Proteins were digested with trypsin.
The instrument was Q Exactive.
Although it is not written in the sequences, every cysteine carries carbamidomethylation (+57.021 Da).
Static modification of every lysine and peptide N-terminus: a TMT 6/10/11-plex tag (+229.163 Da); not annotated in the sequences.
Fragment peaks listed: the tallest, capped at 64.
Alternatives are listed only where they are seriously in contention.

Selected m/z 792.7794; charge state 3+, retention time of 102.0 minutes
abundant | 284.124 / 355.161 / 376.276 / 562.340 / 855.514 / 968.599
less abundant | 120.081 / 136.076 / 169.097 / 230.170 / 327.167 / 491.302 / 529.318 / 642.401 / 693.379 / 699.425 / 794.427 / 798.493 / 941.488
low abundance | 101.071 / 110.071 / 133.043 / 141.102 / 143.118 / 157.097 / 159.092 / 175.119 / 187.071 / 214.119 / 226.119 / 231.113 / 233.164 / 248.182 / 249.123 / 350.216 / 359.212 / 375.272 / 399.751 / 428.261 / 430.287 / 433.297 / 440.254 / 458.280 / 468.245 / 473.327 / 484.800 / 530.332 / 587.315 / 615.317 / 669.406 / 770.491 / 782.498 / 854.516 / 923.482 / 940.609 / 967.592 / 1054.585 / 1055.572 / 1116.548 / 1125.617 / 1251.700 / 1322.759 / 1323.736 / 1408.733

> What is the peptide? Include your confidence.
EVALGVGIPADAIFTMADK
Conf.: secure

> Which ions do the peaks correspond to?
120.08 -> imm. F, 141.10 -> internal PA-CO, 157.10 -> internal GV, 169.10 -> internal PA, 187.07 -> internal AD, 214.12 -> internal GVG, 230.17 -> intact tag, 231.11 -> internal FT-H2O, 249.12 -> internal FT, 284.12 -> internal PAD, 355.16 -> internal PADA, 359.21 -> b1, 376.28 -> y1, 430.29 -> a2, 458.28 -> b2, 468.25 -> internal PADAI, 491.30 -> y2, 529.32 -> b3, 562.34 -> y3, 615.32 -> internal PADAIF, 642.40 -> b4, 693.38 -> y4, 699.43 -> b5, 770.49 -> a6, 794.43 -> y5, 798.49 -> b6, 855.51 -> b7, 923.48 -> y6-H2O, 941.49 -> y6, 968.60 -> b8, 1054.59 -> y7, 1125.62 -> y8, 1322.76 -> b12, 1408.73 -> y11

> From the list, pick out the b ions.
b1, b2, b3, b4, b5, b6, b7, b8 and b12.